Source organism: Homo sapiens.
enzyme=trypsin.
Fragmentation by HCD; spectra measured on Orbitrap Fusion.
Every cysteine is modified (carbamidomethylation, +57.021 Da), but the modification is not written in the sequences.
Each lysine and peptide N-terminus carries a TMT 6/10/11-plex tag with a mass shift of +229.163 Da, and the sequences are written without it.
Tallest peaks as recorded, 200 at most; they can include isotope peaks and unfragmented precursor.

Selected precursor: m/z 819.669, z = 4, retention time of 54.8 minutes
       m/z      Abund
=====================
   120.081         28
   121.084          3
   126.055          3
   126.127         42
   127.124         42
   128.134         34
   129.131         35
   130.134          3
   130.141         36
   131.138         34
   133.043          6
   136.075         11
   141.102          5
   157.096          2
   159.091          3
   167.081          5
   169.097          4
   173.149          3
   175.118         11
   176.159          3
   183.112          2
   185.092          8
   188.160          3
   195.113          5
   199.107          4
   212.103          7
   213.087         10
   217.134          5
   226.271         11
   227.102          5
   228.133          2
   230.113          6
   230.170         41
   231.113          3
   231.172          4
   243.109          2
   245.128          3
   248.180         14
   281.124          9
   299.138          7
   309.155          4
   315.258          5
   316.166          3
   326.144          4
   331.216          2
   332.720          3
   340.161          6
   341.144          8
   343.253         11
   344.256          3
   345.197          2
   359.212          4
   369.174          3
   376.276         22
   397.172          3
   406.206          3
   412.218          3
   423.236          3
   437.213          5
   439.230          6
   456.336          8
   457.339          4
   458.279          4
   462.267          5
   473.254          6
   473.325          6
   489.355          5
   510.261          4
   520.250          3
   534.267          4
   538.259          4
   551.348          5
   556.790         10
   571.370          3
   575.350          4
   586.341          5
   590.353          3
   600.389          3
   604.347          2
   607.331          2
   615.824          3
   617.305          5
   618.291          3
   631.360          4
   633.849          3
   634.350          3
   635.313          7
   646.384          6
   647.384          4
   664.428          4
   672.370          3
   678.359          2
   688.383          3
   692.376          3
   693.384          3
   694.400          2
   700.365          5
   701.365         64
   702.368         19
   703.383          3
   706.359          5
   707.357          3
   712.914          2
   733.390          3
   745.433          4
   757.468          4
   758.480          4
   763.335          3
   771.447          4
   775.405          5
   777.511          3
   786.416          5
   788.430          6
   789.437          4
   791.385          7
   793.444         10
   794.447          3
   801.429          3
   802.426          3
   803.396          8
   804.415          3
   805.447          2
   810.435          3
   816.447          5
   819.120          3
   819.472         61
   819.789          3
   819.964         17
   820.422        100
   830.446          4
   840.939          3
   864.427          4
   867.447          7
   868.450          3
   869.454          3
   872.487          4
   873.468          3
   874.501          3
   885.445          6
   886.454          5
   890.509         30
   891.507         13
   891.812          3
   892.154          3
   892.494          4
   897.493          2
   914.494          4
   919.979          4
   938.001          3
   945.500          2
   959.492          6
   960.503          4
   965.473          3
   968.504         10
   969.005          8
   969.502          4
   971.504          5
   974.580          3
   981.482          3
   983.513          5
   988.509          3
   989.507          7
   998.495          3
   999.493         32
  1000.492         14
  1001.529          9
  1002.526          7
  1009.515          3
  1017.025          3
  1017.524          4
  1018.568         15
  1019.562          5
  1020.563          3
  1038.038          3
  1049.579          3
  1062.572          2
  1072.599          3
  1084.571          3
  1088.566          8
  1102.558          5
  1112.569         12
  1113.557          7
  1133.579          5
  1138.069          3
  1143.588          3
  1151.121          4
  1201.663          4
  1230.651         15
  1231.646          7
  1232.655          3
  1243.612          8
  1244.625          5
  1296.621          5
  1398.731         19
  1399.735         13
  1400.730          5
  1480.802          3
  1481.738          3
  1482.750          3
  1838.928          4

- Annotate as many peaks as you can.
    175.118 y1 +R
  462.267 y4 +STV
  575.350 y5 +L
  646.384 y6 +A
  793.444 y7 +F
  890.509 y8 +P
  1018.568 y9 +Q
  1133.579 y10 +D
  1230.651 y11 +P
  615.824 y11^2+
  1398.731 y13 +PA
  1838.928 y17
  919.979 y17^2+
  968.504 y18^2+ +P
  1017.025 y19^2+ +P
  359.212 b1 +E
  473.254 b2 +N
  586.341 b3 +L
  701.365 b4 +D
  885.445 b6 +PS
  999.493 b7 +N
  1112.569 b8 +L
  1243.612 b9 +M
  872.487 y8-H2O
  873.468 y8-NH3
  1001.529 y9-NH3
  959.492 y18-H2O^2+
  867.447 b6-H2O
  981.482 b7-H2O
  331.216 a1
  141.102 internal-PA-CO
  157.096 internal-PS-CO
  167.081 internal-PS-H2O
  169.097 internal-PA
  185.092 internal-PS
  195.113 internal-PP
  199.107 internal-TP
  212.103 internal-PN
  213.087 internal-DP
  217.134 internal-PF-CO
  228.133 internal-NL
  230.113 internal-QT
  243.109 internal-NQ
  245.128 internal-PF
  309.155 internal-PPN
  316.166 internal-PFA
  340.161 internal-PNQ
  341.144 internal-PDQ
  406.206 internal-PPPN
  412.218 internal-PSNL
  437.213 internal-PPNQ
  534.267 internal-PPPNQ
  538.259 internal-PPNQT
  635.313 internal-PPPNQT
  120.081 imm(F)
  230.170 whole tag
  126.127 tag reporter
  127.124 tag reporter
  128.134 tag reporter
  129.131 tag reporter
  130.134 tag reporter
  130.141 tag reporter
  131.138 tag reporter
  121.084 imm(F) iso1
  231.172 whole tag iso1
  647.384 y6 iso1
  702.368 b4 iso1
  794.447 y7 iso1
  868.450 b6-H2O iso1
  869.454 b6-H2O iso2
  886.454 b6 iso1
  891.507 y8 iso1
  969.005 y18^2+ iso1
  969.502 y18^2+ iso2
  1000.492 b7 iso1
  1002.526 y9-NH3 iso1
  1017.524 y19^2+ iso1
  1019.562 y9 iso1
  1020.563 y9 iso2
  1231.646 y11 iso1
  1232.655 y11 iso2
  1244.625 b9 iso1
  1399.735 y13 iso1
  1400.730 y13 iso2

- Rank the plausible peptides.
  {"ENLDPSNLMPPPNQTPAPDQPFALSTVR": "99%"}

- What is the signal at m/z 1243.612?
  m/z 1243.612 corresponds to b9, i.e. the first 9 residues (ENLDPSNLM), charge 1+.

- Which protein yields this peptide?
  Holocytochrome c-type synthase (HCCS, P53701), residues 77 to 104.

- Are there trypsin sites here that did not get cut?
  No missed cleavages.

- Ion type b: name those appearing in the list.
  b1, b2, b3, b4, b6, b7, b8 and b9.